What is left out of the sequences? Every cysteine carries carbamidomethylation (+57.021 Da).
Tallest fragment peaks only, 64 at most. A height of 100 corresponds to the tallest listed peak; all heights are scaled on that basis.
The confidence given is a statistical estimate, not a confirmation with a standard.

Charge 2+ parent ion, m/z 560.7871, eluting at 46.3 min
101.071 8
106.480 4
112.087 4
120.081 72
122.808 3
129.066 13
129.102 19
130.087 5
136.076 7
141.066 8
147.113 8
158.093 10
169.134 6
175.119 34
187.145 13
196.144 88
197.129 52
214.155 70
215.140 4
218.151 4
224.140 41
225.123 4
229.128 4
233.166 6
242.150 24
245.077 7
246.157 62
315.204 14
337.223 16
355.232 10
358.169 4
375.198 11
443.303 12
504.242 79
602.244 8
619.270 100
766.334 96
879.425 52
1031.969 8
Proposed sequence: QLLFN(+0.98)EEAR (confidence 75%); else QLIFN(+0.98)EEAR (confidence 25%)
Precursor neutral mass: 1119.560 Da
Fragment ions, assuming the first: 101.07 = a(1); 112.09 = imm R-NH3; 120.08 = imm F; 158.09 = y(1)-NH3; 175.12 = y(1); 214.16 = a(2); 224.14 = b(2)-H2O; 225.12 = b(2)-NH3; 229.13 = y(2)-NH3; 242.15 = b(2); 245.08 = internal N(+0.98)E; 246.16 = y(2); 337.22 = b(3)-H2O; 355.23 = b(3); 358.17 = y(3)-NH3; 375.20 = y(3); 504.24 = y(4); 602.24 = y(5)-NH3; 619.27 = y(5); 766.33 = y(6); 879.43 = y(7)

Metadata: Conditions of this sample: material: cell pellet. Cleaved with trypsin. Instrument used: Q Exactive.